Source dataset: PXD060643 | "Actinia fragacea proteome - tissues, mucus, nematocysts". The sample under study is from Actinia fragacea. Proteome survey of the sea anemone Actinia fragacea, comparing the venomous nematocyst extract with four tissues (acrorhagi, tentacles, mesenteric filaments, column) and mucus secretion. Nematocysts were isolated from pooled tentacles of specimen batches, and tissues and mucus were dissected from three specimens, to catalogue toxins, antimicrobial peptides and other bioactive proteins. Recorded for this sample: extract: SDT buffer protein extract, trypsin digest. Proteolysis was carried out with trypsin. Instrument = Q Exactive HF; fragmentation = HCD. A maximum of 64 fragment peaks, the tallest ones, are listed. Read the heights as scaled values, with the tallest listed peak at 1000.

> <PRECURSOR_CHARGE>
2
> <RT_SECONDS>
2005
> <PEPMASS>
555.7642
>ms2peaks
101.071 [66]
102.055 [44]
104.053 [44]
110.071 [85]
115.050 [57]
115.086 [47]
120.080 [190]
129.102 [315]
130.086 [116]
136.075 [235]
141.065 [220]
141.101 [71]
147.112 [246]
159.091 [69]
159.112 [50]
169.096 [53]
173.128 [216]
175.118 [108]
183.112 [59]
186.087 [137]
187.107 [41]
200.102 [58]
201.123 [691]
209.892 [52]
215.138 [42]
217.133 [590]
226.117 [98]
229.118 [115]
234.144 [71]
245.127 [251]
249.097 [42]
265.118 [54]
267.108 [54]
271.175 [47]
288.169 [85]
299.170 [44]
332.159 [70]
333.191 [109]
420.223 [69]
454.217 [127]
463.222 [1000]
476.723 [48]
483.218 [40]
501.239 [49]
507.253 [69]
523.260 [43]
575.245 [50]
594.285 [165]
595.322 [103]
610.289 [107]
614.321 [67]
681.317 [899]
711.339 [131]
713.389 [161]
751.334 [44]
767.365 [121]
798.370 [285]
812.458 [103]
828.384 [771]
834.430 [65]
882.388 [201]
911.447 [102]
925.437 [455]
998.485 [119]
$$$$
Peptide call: GGAPFSSSSWK [99%]
Chemical formula: C50H71N13O16
Calculated mass: 1109.5142 Da
Precursor error: -0.3 ppm
Matched intensity: 57%
Bonds covered: 9 of 10
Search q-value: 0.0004
Residues the ladder does not order: none
Identified fragments: y8++ (463.222) | y6 (681.317) | y7 (828.384) | int(PF-CO) (217.133) | y8 (925.437) | y1-H2O (129.102) | int(PF) (245.127) | y1 (147.112) | imm F (120.080) | y5 (594.285) | b3 (186.087) | y8-H2O++ (454.217) | y1-NH3 (130.086) | y2 (333.191) | int(GAP) (226.117) | int(AP-CO) (141.101) | y6-H2O++ (332.159) | y3 (420.223) | y4 (507.253) | imm W (159.091) | b2 (115.050) | int(AP) (169.096)